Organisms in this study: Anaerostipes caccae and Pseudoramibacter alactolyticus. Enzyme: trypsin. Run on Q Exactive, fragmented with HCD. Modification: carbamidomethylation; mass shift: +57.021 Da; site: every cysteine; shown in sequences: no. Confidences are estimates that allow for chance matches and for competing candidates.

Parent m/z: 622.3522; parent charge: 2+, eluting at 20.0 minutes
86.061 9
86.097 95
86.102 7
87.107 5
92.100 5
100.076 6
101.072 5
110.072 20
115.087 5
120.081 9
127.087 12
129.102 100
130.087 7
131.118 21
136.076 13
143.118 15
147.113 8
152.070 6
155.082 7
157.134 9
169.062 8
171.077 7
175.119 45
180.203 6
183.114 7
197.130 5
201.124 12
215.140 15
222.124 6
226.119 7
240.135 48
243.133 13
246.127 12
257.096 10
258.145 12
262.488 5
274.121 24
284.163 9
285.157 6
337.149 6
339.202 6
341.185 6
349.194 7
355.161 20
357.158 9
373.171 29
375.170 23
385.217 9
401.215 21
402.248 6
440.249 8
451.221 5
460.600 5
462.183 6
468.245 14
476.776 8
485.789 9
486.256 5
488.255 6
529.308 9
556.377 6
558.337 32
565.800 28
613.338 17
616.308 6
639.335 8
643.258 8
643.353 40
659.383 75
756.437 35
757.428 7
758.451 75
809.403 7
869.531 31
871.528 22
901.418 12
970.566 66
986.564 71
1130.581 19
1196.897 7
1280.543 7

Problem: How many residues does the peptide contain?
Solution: It has 10 residues.

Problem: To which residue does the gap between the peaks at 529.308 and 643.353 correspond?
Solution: The residue mass of asparagine (N) is 114.043, which matches the gap of 114.045.

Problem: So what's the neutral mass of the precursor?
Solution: Using (m/z − 1.00728) × 2, the mass is 1242.690 Da.

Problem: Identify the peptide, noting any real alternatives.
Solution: ICTLLNKPER (high)

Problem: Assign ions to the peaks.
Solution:
175.12 → y1+
401.22 → y3+
529.31 → y4+
643.35 → y5+
756.44 → y6+
869.53 → y7+
970.57 → y8+
485.79 → y8++
565.80 → y9++
274.12 → b2+
375.17 → b3+
488.26 → b4+
476.78 → y8-H2O++
357.16 → b3-H2O+
246.13 → a2+
613.34 → prec-H2O++
86.10 → imm(L/I)
Probable second peptide in the scan: EKDIVTGVVQR, charge 2, m/z 622.35; its peaks: b2+ 258.15, b3+ 373.17, y3+ 402.25, b4+ 486.26, y5+ 558.34, y6+ 659.38, y7+ 758.45, y9+ 986.56